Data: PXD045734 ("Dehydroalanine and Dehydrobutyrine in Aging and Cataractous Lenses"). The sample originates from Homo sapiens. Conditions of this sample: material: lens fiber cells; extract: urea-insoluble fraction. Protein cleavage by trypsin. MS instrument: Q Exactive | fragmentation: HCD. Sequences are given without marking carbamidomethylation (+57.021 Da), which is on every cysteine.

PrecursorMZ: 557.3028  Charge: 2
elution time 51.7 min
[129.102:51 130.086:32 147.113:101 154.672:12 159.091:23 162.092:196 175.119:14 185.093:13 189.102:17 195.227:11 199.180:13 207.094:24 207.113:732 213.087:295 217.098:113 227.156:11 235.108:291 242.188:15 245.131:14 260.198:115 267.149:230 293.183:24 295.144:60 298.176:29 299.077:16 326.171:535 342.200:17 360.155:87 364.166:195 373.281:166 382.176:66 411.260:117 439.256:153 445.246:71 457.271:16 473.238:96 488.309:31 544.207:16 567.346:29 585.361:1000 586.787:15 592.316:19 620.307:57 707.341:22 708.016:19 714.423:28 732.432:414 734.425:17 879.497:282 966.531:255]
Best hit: FSFFPDLLK, 0.99
Share of listed intensity explained: 88%
Bond coverage: 8 of 8
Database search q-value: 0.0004
Protein match: Clarin-1 (CLRN1, P58418)
Residues: 83-91
Residues the ladder does not order: none
Marked peaks:
[129.102:51 [y1-18] 130.086:32 [y1-17] 147.113:101 [y1] 154.672:12 [none] 159.091:23 [none] 162.092:196 [none] 175.119:14 [none] 185.093:13 [internal PD-28] 189.102:17 [none] 195.227:11 [none] 199.180:13 [none] 207.094:24 [none] 207.113:732 [a2] 213.087:295 [internal PD] 217.098:113 [b2-18] 227.156:11 [none] 235.108:291 [b2] 242.188:15 [y2-18] 245.131:14 [none] 260.198:115 [y2] 267.149:230 [internal FF-28] 293.183:24 [y5(2+)] 295.144:60 [internal FF] 298.176:29 [none] 299.077:16 [none] 326.171:535 [internal PDL] 342.200:17 [internal DLL] 360.155:87 [internal FPD] 364.166:195 [b3-18] 373.281:166 [y3] 382.176:66 [b3] 411.260:117 [none] 439.256:153 [internal PDLL] 445.246:71 [none] 457.271:16 [none] 473.238:96 [internal FPDL] 488.309:31 [y4] 544.207:16 [none] 567.346:29 [y5-18] 585.361:1000 [y5] 586.787:15 [none] 592.316:19 [none] 620.307:57 [none] 707.341:22 [none] 708.016:19 [none] 714.423:28 [y6-18] 732.432:414 [y6] 734.425:17 [none] 879.497:282 [y7] 966.531:255 [y8]]